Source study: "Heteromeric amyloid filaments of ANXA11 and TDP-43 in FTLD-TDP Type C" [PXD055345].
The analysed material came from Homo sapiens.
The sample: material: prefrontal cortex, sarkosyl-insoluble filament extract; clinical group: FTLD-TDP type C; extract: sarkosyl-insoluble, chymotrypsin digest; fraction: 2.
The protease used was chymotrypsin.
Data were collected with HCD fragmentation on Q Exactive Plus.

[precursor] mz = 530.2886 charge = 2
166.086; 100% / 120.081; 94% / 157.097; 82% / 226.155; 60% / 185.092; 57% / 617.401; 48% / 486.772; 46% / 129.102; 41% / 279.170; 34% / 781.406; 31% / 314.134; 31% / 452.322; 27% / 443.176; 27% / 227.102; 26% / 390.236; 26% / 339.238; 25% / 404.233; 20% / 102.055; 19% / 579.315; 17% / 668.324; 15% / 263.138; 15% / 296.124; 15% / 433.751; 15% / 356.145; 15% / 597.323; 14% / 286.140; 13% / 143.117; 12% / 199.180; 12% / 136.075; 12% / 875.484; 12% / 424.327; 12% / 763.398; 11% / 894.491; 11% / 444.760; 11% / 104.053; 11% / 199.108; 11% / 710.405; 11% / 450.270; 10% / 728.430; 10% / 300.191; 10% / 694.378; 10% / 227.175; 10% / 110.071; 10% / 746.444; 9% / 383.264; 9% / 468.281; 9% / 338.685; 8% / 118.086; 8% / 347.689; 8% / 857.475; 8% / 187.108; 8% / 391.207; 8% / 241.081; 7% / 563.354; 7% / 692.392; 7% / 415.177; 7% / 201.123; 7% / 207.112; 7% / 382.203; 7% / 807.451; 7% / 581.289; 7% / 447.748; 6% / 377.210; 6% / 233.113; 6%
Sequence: SPEEPKILF, almost certain, 99%
Mods: none; Molecular formula: C50H78N10O15; Monoisotopic mass: 1058.5648 Da; Explained intensity: 72%; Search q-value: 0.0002; Protein match: NAD kinase 2, mitochondrial (NADK2, Q4G0N4); Location: 367-375; Taxon: Homo sapiens; Precursor neutral mass: 1058.563 Da; Stretches of unproven order: P5-K6
Matched peaks:
102.055 → E immonium
120.081 → F immonium
157.097 → a_2
166.086 → y_1
185.092 → b_2
199.108 → int(PE-CO)
199.180 → int(IL-CO)
226.155 → int(PK)
227.102 → int(PE)
227.175 → int(IL)
279.170 → y_2
286.140 → a_3
296.124 → b_3-H2O
314.134 → b_3
339.238 → int(PKI)
356.145 → int(PEE)
382.203 → b_7-H2O++
391.207 → b_7++
443.176 → b_4
447.748 → b_8++
452.322 → int(PKIL)
468.281 → int(EPKI)
486.772 → y_8++
581.289 → int(PEEPK)
617.401 → y_5
668.324 → b_6
694.378 → int(PEEPKI)
728.430 → y_6-H2O
746.444 → y_6
763.398 → b_7-H2O
781.406 → b_7
857.475 → y_7-H2O
875.484 → y_7
894.491 → b_8